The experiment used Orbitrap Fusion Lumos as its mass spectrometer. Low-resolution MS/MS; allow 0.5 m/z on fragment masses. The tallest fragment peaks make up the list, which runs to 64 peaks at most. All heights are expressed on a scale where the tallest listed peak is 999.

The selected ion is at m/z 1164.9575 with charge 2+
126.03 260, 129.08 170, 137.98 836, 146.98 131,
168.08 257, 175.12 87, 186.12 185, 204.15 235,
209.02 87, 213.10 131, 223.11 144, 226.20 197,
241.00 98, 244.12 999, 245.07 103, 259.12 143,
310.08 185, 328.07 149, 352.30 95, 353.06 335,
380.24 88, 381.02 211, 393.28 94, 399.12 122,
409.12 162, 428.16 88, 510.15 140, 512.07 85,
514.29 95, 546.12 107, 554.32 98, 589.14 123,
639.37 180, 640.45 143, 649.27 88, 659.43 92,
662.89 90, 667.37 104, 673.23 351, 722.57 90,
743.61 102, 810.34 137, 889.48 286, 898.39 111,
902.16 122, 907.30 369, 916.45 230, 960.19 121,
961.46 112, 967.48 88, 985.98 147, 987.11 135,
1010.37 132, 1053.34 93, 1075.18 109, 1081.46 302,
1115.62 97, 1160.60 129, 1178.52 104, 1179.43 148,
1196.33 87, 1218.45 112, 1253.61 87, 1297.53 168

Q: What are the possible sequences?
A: EES[Phospho]AEELHAAEHPDDTEDPK, probability 0.90; EESAEELHAAEHPDDT[Phospho]EDPK, probability 0.10
These differ only in where the modification sits.

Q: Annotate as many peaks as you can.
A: 129.08 = y1-H2O, 146.98 = y1, 226.20 = y2-H2O, 241.00 = b2-H2O, 244.12 = y2, 259.12 = b2, 328.07 = b3-H3PO4, 399.12 = b4-H3PO4, 589.14 = y5, 662.89 = y12++, 898.39 = y8-H2O, 907.30 = b8-H3PO4, 916.45 = y8, 1053.34 = y9, 1178.52 = b11-H3PO4, 1253.61 = y11

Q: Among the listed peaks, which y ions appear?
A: y1, y2, y5, y8, y9, y11 and y12.

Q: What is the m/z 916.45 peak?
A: m/z 916.45 corresponds to y8, i.e. the last 8 residues (PDDTEDPK), charge 1+.